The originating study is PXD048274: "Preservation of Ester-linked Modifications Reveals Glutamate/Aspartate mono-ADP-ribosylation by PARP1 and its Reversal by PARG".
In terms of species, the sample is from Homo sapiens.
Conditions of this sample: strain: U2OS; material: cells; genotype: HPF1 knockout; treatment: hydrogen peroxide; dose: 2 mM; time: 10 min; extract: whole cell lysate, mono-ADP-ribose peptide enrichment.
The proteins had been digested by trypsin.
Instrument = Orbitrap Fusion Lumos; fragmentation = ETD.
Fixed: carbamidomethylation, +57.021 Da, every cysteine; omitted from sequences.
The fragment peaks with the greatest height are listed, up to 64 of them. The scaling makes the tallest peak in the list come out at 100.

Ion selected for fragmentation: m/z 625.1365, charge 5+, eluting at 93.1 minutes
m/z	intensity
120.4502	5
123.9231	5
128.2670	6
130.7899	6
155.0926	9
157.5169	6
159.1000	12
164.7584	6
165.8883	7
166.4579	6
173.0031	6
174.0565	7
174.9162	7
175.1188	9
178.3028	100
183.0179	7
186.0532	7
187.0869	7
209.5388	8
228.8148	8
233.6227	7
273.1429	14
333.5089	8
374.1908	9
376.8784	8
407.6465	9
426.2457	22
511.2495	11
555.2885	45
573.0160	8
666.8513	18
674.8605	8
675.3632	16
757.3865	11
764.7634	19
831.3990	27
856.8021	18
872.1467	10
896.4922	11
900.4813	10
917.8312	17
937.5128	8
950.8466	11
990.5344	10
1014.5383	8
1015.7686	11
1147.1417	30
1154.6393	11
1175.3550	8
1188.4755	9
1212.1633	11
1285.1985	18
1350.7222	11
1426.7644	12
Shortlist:
#1 HLTGEFEKKYVATLGVEVHPLVFHTNR: very likely
Elemental formula: C144H221N39O39 | Calculated monoisotopic mass: 3120.6509 Da | Error: -1.5 ppm | Explained intensity: 36% | Bond coverage: 11 of 26 | Source protein: GTP-binding nuclear protein Ran (RAN, P62826) | Species: Homo sapiens | Measured neutral mass: 3120.646 Da | Residues whose order the peaks leave open: L2-G4, F6-E7, K8-V11, A12-V16, E17-L21, V22-F23
Fragment assignments: 555.2885 c5, 831.3990 c7, 426.2457 c4, 764.7634 z20 3+, 666.8513 z11 2+, 856.8021 z22 3+, 675.3632 c11 2+, 273.1429 z2, 159.1000 z1, 757.3865 z6, 950.8466 c25 3+, 511.2495 z4, 155.0926 c1, 374.1908 z3, 175.1188 y1